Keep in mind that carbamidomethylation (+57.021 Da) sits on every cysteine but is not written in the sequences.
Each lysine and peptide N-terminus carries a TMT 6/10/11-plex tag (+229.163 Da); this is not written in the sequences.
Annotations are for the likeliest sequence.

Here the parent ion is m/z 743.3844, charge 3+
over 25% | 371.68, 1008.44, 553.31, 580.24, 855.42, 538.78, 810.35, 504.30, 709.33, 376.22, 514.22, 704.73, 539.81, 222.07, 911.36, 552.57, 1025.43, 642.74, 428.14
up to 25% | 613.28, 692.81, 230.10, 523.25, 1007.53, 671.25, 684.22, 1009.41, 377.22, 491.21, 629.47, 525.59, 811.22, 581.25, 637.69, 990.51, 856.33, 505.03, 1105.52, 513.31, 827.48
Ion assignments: 371.68 b4++ | 376.22 y1 | 428.14 b5++ | 505.03 y7++ | 513.31 b7-H3PO4++ | 514.22 b2 | 523.25 y2 | 553.31 y8++ | 580.24 y3 | 581.25 y3 13C | 613.28 b3 | 709.33 y4 | 810.35 y5 | 811.22 y5 13C | 827.48 a5 | 855.42 b5 | 856.33 b5 13C | 911.36 y6 | 990.51 y7-H2O | 1008.44 y7 | 1009.41 y7 13C | 1025.43 b7-H3PO4 | 1105.52 y8
Likeliest peptide: FHVELTS(+79.97)PPTTEGFK [95%]; else FHVELT(+79.97)SPPTTEGFK [5%]
Same sequence; the site is what is uncertain.
Molecular formula: C94[13C]8H157N20[15N]2O31P | Calculated monoisotopic mass: 2227.1332 Da | Share of listed intensity explained: 65% | Cleavages seen: 12 of 14 | Protein match: Glycogen [starch] synthase, liver (GYS2, P54840) | Taxon: Homo sapiens | Residues the ladder does not order: F1-H2, T6-S7

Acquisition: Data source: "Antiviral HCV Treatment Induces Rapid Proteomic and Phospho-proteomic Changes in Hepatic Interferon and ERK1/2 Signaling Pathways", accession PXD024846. Taxonomy: Homo sapiens. Recorded for this sample: material: liver biopsy; clinical group: chronic hepatitis C virus infection; treatment: before and after direct-acting antiviral therapy mixed in TMT plex. Mass spectrometer used: Orbitrap Fusion. Fragment m/z values are accurate only to about 0.5.